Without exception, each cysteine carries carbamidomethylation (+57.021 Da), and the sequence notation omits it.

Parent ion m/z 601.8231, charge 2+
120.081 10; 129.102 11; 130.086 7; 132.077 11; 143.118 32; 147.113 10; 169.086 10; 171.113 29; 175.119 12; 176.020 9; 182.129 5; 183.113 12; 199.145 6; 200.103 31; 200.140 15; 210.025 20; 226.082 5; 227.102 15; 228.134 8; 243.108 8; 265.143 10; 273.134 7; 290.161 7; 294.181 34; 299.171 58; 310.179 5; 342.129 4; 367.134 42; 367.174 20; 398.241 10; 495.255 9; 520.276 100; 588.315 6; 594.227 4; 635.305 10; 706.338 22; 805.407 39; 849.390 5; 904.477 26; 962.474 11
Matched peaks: {"520.276": "y4", "299.171": "b3", "805.407": "y7", "294.181": "y2", "143.118": "a2", "200.103": "int AQ", "171.113": "b2", "904.477": "y8", "706.338": "y6", "227.102": "int PE", "200.140": "int QV-CO", "129.102": "y1-H2O", "635.305": "y5", "398.241": "b4", "120.081": "immonium F", "147.113": "y1", "228.134": "int QV", "130.086": "y1-NH3", "199.145": "int VV", "342.129": "int DPE"}
Putative peptide: VAQVVADPEFK
Probability correct: 0.99
Theoretical neutral mass: 1201.6343 Da | Explained intensity: 69% | Cleavages seen: 8 of 10 | Observed mass: 1201.632 Da | Stretches of unproven order: V1-A2, P8-E9

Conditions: Biological source: Synechococcus elongatus PCC 7942 = FACHB-805. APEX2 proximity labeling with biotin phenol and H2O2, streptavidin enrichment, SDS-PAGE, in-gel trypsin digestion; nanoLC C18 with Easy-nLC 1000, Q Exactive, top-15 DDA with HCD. Sample details: strain: PCC 7942; material: cells; genotype: sucrose export strain (CscB-SPS); extract: streptavidin-enriched biotinylated proteins; comparison: ManS-APEX2 bait versus parent strain without fusion. The protease used was trypsin. The instrument in this experiment was Q Exactive. Fragment peaks have been charge-reduced to 1+ wherever their charge could be determined.